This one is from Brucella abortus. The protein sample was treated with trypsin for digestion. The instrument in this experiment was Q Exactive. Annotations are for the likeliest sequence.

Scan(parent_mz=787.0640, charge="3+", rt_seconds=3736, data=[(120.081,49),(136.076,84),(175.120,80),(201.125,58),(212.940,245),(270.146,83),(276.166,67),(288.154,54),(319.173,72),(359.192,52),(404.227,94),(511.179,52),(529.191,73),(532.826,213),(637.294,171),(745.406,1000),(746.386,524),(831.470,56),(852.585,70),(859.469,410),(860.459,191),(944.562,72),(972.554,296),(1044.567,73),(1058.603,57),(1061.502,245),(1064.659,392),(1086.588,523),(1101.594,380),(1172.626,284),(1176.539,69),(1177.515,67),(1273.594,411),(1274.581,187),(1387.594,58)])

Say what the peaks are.
745.406 y6, 746.386 b6, 1086.588 b9, 1273.594 y11, 859.469 b7, 972.554 b8, 1061.502 y9, 637.294 y11^2, 404.227 y3, 136.076 immonium Y, 175.120 y1, 529.191 internal PDSND, 944.562 a8, 1176.539 y10, 276.166 y2, 1058.603 a9, 831.470 a7

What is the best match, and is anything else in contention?
DRPLTYLLNPDSNDPMLQTR
Certainty: firm, 99%

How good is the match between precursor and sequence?
That is an error of +2.7 ppm, since the calculated m/z is 787.0619.

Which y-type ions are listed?
y1, y2, y3, y6, y9, y10 and y11.

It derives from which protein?
Hypothetical membrane protein (BruAb1_0706, Q57E53), residues 248 to 267.

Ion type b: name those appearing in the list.
b6, b7, b8 and b9.